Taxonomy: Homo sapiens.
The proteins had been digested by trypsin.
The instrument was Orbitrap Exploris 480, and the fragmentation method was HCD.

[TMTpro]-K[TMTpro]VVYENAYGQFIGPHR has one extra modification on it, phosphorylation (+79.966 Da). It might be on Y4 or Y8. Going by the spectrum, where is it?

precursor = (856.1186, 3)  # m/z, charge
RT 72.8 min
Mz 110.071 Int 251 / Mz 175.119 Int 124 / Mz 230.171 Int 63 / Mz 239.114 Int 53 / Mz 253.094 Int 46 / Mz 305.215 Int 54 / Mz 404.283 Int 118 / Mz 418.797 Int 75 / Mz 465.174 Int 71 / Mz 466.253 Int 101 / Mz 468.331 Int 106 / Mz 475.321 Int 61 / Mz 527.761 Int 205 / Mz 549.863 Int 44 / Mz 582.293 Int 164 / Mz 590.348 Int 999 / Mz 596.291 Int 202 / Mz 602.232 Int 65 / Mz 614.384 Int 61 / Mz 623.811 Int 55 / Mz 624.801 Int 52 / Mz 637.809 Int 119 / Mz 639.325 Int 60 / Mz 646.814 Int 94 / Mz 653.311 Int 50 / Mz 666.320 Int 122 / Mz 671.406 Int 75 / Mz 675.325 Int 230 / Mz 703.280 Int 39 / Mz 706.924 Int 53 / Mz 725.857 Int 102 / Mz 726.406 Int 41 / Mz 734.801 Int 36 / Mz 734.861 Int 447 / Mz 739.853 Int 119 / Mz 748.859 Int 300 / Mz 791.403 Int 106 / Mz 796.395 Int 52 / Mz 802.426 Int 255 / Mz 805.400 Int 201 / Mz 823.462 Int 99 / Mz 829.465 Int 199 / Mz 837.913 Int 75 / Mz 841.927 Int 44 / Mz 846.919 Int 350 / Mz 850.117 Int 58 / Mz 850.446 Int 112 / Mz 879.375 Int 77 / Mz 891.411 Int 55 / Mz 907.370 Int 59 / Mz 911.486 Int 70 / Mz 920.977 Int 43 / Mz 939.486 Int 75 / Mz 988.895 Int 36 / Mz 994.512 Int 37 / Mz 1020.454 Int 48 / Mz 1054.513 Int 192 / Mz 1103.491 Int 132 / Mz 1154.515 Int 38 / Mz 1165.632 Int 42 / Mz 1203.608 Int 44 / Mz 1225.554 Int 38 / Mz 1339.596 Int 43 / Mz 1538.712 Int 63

The site is Y8: [TMTpro]-K[TMTpro]VVYENAY[Phospho]GQFIGPHR. Ion evidence (b5^2+ at 614.384, b6^2+ at 671.406 and b7^2+ at 706.924) fits Y8, not Y4.

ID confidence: 99%
Peak labels:
- 110.071: imm H
- 175.119: y1
- 305.215: whole tag
- 418.797: b2^2+
- 466.253: y4
- 468.331: b3^2+
- 549.863: b4^2+
- 614.384: b5^2+
- 671.406: b6^2+
- 706.924: b7^2+
- 726.406: y6
- 823.462: parent-98^3+
- 850.117: parent-18^3+
- 850.446: parent-17^3+
- 911.486: y8
- 920.977: b10^2+
- 994.512: b11^2+
- 1154.515: y9
- 1225.554: y10
- 1339.596: y11